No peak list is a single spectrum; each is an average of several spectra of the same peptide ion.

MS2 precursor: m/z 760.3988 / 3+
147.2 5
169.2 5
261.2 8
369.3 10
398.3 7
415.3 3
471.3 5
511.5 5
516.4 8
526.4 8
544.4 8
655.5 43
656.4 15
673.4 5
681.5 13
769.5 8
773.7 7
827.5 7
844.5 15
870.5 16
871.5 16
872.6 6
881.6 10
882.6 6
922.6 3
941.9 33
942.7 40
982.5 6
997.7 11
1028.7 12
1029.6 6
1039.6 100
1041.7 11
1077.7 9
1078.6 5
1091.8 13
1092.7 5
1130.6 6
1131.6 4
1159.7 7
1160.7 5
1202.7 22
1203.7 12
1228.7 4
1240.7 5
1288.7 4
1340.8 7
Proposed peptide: PGIEPYIGLHYPATDIPQAAR [fairly high]
Elemental formula: C105H159N27O30
Monoisotopic mass: 2278.1746 Da
Source protein: Phytochrome A (PHYA1, P19862)
Order not fixed by the main ion series: G2-E4, P5-G8, L9-H10, P12-A13, T14-D15, I16-R21
Ions assigned:
ion	m/z
a4	369.3
y10-H2O++	511.5
y6	655.5
y6 iso1	656.4
b8	827.5
y8	871.5
y8 iso1	872.6
b9-H2O	922.6
y17++	941.9
y18-H2O++	997.7
y10	1039.6
b10	1077.7
b10 iso1	1078.6
y20++	1091.8
y11	1202.7
y11 iso1	1203.7
b11	1240.7

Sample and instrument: Source species: Zea mays. How were the ions fragmented? By HCD. Fragment masses are of low resolution, good to about 0.5 m/z.